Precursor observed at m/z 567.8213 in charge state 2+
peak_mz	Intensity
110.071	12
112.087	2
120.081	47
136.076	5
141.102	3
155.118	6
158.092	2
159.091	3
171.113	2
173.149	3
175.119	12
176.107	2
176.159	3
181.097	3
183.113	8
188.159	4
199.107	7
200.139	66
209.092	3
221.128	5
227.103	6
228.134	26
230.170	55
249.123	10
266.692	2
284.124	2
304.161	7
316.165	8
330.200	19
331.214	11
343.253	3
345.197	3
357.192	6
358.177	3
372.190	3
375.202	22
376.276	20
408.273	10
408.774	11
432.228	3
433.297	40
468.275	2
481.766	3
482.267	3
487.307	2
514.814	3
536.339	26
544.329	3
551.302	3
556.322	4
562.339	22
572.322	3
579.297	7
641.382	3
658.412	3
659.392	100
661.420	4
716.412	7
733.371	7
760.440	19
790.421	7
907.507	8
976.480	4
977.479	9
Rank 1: NLFTPEGK[+229.1629] [99%]
Elemental formula: C49[13C]4H84N11[15N]O15 | Theoretical neutral mass: 1133.6284 Da | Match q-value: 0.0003 | Taxon: Mus musculus | Order not fixed by the main ion series: N1-L2
Ions assigned:
ion	m/z
immonium F	120.081
internal-TP-CO	171.113
internal-TP-H2O	181.097
internal-TP	199.107
a2	200.139
internal-PE-H2O	209.092
internal-FT-CO	221.128
internal-PE	227.103
b2	228.134
whole tag	230.170
internal-FT	249.123
internal-PEG	284.124
y4++	330.200
b3-H2O	357.192
b3-NH3	358.177
b3	375.202
y1	376.276
y2	433.297
y3-H2O	544.329
y3	562.339
y4-H2O	641.382
y4	659.392
y5	760.440
y6	907.507

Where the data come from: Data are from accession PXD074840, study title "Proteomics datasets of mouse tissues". The sample was sourced from Mus musculus. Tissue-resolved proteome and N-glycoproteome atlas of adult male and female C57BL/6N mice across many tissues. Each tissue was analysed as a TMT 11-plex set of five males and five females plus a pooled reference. Proteolytic enzyme: trypsin. The peptide ions were fragmented by HCD; the mass spectrometer was Orbitrap Exploris 240.